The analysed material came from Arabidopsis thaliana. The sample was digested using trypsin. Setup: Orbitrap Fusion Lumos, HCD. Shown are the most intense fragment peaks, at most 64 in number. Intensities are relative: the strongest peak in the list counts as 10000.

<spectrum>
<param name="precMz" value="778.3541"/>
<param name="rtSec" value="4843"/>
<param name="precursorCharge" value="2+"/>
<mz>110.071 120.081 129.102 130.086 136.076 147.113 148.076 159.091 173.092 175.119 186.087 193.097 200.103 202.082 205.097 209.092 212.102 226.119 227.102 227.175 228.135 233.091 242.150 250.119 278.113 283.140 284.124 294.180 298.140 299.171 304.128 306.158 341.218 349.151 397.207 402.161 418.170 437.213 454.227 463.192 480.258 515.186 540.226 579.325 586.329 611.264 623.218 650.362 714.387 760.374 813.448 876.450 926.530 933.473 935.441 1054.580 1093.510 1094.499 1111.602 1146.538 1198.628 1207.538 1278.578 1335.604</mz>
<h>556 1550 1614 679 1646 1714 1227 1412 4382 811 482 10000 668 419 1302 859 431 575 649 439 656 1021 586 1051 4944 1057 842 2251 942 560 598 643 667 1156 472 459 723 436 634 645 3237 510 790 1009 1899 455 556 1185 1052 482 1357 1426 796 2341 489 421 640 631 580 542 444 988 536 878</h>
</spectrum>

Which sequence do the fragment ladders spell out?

The precursor ion (m/z 778.3541, charge 2+) has a neutral mass of 1554.694 Da.

In the y series, reading runs from the C-terminus and begins at water plus a proton (19.018):
y1 147.113: +128.095 = K
y2 294.180: +147.067 = F
y3 480.258: +186.078 = W
y4 579.325: +99.067 = V
y5 650.362: +71.037 = A
y7 876.450: +226.088 = a gap that may be E + P (this step gives no order)
y8 933.473: +57.023 = G
y9 1093.510: +160.037 = C(+57.02)
y10 1207.538: +114.028 = N
y11 1278.578: +71.040 = A
y12 1335.604: +57.026 = G
MH+ exceeds the last y ion by 220.10, corresponding to Y with the terminal +57.02

Take a proton (1.007) as the start and read the b series from the N-terminus:
b2 278.113: +277.106 = a gap that may be N + Y (this step gives no order)
b3 349.151: +71.038 = A
b4 463.192: +114.041 = N
b5 623.218: +160.026 = C(+57.02)

From these steps alone: (cam)-YGANC(cam)G[226.088 Da]AVWFK.

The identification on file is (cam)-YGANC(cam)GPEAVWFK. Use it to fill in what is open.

PE weighs 226.095, for the gap of 226.088.
Its calculated mass is 1554.693 Da, and the precursor gives 1554.694.

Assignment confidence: probable
Fragment assignments:
- 120.081: immonium F
- 129.102: y1-H2O
- 130.086: y1-NH3
- 136.076: immonium Y
- 147.113: y1
- 159.091: immonium W
- 186.087: internal AN
- 193.097: a1
- 209.092: internal PE-H2O
- 227.102: internal PE
- 250.119: a2
- 278.113: b2
- 284.124: internal GPE
- 294.180: y2
- 298.140: internal PEA
- 349.151: b3
- 397.207: internal PEAV
- 463.192: b4
- 480.258: y3
- 579.325: y4
- 623.218: b5
- 650.362: y5
- 876.450: y7
- 933.473: y8
- 1093.510: y9
- 1207.538: y10
- 1278.578: y11
- 1335.604: y12